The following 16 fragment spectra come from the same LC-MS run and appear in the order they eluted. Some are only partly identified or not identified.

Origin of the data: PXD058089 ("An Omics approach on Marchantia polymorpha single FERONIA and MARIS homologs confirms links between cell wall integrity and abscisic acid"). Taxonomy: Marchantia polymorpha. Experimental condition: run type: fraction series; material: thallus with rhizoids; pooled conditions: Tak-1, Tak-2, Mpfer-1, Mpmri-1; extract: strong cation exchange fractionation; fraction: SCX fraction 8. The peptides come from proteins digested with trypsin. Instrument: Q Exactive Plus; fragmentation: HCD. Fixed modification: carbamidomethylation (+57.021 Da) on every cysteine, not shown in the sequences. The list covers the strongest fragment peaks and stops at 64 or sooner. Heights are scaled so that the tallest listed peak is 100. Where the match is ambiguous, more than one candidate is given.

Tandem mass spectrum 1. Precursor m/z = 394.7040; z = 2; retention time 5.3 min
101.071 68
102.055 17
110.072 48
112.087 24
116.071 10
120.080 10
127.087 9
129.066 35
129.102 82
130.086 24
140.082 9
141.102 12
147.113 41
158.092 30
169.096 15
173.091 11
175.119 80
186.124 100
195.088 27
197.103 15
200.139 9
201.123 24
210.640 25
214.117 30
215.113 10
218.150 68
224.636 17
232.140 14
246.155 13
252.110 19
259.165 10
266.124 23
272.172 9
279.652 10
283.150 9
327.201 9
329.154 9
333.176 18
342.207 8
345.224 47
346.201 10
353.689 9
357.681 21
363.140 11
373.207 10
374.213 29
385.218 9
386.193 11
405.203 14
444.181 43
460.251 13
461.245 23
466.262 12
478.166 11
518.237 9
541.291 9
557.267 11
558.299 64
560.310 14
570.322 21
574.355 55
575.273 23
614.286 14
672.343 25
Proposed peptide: unknown
Neutral mass: 787.393 Da

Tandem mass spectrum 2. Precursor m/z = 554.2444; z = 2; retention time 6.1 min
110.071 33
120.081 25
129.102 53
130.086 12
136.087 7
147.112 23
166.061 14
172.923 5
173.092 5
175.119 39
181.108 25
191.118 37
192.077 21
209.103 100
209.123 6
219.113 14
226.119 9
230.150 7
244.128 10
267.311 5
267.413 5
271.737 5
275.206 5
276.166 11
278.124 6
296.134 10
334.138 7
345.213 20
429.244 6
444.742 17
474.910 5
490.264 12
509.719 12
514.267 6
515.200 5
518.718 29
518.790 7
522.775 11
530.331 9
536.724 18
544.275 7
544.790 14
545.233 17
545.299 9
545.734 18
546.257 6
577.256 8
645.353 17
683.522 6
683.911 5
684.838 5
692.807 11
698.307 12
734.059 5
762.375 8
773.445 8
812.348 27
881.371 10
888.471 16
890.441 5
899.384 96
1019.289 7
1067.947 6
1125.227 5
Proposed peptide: AHSNSSSFDR [90%]
PTMs: none
Share of listed intensity explained: 47%
Cleavages seen: 5 of 9
Neutral mass: 1106.474 Da
Order taken from the database: S5-D9
Peak annotations: y1 +R = 175.119; y6 = 698.307; y7 +N = 812.348; y8 +S = 899.384; y9^2 +H = 518.718; b2 +AH = 209.103; b3 +S = 296.134; y8-H2O = 881.371; y9-H2O^2 = 509.719; b3-H2O = 278.124; a2 = 181.108; prec-H2O^2 = 545.233; prec-NH3^2 = 545.734; imm. H = 110.071; imm. F = 120.081
Probably co-isolated: AFDKDGKPTK, 2+, precursor 553.80. Ions: y1 = 147.112; b2 = 219.113; b3 = 334.138; y3 = 345.213; y5 = 530.331; b5 = 577.256; y6 = 645.353; b7 = 762.375; y7 = 773.445; y8 = 888.471

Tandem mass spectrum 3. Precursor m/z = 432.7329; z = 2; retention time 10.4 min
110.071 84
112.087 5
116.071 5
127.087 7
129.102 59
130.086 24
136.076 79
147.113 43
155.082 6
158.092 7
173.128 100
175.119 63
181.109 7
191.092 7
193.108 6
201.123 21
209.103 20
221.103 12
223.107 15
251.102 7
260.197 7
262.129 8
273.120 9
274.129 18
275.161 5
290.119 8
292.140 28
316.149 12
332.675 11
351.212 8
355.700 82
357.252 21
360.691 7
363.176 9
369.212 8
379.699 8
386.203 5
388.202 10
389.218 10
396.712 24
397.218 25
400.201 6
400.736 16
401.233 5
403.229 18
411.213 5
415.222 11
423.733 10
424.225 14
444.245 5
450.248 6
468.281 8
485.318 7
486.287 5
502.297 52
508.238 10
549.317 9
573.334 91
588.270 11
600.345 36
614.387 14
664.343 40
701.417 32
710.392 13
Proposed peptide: SLDVM(+15.99)RK [70%]; else something unlisted [30%]
Neutral mass: 863.451 Da
Peak annotations: y1 +K = 147.113; y3 +M(+15.99)R = 450.248; y4 +V = 549.317; y4^2 = 275.161; y5 +D = 664.343; y5^2 = 332.675; y6^2 +L = 389.218; b2 +SL = 201.123; b3 +D = 316.149; b4 +V = 415.222; y1-H2O = 129.102; y1-NH3 = 130.086; y4-CH4SO = 485.318; y5-CH4SO = 600.345; a2 = 173.128; prec-CH4SO^2 = 400.736; imm. R-NH3 = 112.087

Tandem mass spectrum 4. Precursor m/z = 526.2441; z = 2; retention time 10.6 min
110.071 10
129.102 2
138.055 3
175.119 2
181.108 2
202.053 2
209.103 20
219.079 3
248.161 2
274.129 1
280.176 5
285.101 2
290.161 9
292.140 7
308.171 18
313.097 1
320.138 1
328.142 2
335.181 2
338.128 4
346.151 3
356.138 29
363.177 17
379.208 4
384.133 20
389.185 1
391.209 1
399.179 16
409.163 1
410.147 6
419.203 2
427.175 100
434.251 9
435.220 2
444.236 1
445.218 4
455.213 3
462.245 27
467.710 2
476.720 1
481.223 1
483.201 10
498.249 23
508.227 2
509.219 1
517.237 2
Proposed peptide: unidentified
Neutral mass: 1050.474 Da

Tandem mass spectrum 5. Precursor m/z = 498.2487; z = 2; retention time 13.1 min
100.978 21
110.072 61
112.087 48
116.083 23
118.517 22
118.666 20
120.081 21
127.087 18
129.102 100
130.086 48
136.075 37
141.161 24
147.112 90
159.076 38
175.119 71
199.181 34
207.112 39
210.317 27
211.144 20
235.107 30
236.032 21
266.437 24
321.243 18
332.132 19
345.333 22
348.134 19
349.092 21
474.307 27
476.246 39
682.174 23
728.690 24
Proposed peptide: unidentified
Neutral mass: 994.483 Da

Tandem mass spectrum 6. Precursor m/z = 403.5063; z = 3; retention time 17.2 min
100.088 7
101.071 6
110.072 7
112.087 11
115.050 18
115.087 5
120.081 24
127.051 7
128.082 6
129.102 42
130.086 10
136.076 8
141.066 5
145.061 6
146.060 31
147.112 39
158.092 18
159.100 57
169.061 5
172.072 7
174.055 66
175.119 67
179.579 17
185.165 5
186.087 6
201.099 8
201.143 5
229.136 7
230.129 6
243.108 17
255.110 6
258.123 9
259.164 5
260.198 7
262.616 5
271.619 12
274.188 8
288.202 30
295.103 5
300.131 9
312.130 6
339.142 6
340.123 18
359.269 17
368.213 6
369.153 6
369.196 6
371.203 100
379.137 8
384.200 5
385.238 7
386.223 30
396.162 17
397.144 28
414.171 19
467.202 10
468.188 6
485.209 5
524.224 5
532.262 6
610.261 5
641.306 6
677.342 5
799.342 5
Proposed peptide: unassigned
Neutral mass: 1207.497 Da

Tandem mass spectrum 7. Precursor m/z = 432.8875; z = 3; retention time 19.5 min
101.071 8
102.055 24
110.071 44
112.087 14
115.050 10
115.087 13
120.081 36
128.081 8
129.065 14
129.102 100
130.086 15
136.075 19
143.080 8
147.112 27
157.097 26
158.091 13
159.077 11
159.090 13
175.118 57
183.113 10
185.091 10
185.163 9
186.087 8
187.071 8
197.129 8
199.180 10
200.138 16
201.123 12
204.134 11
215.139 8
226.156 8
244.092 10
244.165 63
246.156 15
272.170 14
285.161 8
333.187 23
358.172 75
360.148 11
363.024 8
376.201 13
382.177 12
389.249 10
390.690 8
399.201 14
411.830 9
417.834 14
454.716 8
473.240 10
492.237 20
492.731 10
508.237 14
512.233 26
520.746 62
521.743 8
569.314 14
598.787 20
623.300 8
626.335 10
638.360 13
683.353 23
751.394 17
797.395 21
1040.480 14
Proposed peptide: unidentified
Neutral mass: 1295.641 Da

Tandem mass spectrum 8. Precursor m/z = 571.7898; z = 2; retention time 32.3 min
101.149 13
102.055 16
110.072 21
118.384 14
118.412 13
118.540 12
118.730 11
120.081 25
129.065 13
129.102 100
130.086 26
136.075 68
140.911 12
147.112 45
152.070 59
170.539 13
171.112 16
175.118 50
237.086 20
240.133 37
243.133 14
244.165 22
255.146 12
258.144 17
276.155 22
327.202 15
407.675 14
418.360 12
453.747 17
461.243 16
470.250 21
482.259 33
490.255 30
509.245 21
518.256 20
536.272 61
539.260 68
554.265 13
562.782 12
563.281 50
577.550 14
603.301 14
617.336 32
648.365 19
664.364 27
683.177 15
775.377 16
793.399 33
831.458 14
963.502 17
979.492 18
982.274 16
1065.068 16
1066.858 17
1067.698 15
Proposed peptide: none found
Neutral mass: 1141.565 Da

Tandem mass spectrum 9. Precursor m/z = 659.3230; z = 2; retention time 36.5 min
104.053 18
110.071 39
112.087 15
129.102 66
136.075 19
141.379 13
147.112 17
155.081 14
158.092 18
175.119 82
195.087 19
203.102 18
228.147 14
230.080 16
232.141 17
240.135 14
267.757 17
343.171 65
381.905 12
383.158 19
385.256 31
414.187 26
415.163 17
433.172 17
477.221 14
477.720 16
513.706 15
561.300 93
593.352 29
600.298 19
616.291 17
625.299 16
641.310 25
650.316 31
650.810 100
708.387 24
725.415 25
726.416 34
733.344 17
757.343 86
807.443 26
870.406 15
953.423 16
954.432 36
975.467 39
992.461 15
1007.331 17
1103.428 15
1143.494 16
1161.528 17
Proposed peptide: RADLEGDLGSER [85%]; else something unlisted [15%]
PTMs: none
Share of listed intensity explained: 43%
Cleavages seen: 6 of 11
Neutral mass: 1316.631 Da
Order taken from the database: L4-E5, G6-D7, L8-E11
Peak annotations: y1 +R = 175.119; y5 = 561.300; y7 +GD = 733.344; y9 +LE = 975.467; y11 +AD = 1161.528; b2 +RA = 228.147; b3 +D = 343.171; b7 = 757.343; y1-NH3 = 158.092; b6-NH3 = 625.299; prec-H2O^2 = 650.316; prec-NH3^2 = 650.810; imm. R-NH3 = 112.087

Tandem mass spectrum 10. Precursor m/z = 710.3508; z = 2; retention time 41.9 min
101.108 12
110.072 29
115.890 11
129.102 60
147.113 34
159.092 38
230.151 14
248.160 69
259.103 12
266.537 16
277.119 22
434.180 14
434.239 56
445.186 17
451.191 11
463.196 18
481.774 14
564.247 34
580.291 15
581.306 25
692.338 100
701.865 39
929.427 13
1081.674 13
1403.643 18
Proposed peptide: unassigned
Neutral mass: 1418.687 Da

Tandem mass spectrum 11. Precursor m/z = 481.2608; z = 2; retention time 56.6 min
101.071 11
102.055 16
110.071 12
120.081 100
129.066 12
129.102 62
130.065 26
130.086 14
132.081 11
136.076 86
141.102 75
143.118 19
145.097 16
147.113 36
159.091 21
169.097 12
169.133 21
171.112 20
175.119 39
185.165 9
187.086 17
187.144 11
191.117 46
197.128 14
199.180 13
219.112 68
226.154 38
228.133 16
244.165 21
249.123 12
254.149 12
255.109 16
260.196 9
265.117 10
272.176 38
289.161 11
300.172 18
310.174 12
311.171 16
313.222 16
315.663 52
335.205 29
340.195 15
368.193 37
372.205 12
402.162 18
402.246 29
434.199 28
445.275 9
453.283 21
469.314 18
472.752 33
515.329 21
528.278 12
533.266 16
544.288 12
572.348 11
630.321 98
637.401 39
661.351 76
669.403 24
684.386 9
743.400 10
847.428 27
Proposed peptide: AFLPVGSDR [70%]; else something unlisted [30%]
Neutral mass: 960.507 Da
Peak annotations: y1 +R = 175.119; y4 +GSD = 434.199; y5 +V = 533.266; y6 +P = 630.321; y6^2 = 315.663; y7 +L = 743.400; y7^2 = 372.205; b2 +AF = 219.112; a2 = 191.117; int(PVG) = 254.149; imm. F = 120.081

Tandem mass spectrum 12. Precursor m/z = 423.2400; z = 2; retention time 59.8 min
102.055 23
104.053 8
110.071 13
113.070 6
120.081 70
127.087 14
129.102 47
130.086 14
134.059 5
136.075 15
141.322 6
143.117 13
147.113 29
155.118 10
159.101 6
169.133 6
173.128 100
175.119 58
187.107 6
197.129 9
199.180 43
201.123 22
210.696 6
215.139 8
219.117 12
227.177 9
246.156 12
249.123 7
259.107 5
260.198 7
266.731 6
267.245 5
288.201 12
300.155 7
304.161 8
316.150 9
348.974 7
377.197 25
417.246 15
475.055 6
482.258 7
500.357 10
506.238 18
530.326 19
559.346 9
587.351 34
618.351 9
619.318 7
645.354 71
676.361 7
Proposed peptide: SLDILER [70%]; else something unlisted [30%]
Neutral mass: 844.465 Da
Peak annotations: y1 +R = 175.119; y2 +E = 304.161; y3 +L = 417.246; y4 +I = 530.326; y5 +D = 645.354; b2 +SL = 201.123; b3 +D = 316.150; a2 = 173.128; imm. E = 102.055

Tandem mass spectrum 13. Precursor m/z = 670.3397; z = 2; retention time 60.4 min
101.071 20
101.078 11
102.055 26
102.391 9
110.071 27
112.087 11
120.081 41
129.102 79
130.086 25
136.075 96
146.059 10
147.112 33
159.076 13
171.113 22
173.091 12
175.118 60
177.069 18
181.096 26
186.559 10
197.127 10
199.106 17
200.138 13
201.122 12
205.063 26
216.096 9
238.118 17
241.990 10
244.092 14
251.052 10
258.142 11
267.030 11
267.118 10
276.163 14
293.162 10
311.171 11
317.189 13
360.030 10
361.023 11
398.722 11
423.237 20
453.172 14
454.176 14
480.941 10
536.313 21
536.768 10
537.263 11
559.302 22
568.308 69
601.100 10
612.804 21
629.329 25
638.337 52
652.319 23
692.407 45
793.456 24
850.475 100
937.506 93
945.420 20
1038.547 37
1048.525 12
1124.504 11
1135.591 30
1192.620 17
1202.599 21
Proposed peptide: no peptide assigned
Neutral mass: 1338.665 Da

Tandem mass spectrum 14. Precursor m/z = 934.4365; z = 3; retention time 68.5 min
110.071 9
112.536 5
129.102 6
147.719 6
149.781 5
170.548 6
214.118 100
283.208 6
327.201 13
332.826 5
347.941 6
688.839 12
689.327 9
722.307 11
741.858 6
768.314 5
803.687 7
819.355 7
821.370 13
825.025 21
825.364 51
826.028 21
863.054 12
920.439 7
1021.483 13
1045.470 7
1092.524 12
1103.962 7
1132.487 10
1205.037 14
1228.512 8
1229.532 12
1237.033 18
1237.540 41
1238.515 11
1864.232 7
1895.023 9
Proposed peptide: not identified
Neutral mass: 2800.288 Da

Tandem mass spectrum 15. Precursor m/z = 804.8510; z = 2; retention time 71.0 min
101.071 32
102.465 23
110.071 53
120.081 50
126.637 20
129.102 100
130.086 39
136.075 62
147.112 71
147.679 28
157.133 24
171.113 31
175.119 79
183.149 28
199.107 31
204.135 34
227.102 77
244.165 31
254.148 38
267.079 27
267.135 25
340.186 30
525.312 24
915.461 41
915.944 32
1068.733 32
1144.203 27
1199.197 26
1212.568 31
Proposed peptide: unidentified
Neutral mass: 1607.687 Da

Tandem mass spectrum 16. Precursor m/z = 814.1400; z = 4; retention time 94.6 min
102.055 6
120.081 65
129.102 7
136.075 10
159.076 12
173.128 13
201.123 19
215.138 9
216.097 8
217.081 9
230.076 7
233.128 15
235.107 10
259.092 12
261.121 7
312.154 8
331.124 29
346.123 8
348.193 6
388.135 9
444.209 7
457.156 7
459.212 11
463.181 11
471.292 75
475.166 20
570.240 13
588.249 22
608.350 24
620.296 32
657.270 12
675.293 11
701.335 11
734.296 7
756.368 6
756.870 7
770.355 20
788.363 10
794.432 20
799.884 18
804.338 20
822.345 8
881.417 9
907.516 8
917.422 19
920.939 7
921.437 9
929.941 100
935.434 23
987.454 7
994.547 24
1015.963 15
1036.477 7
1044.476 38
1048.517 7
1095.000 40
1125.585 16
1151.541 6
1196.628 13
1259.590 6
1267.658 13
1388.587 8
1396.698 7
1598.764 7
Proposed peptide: not identified
Neutral mass: 3252.531 Da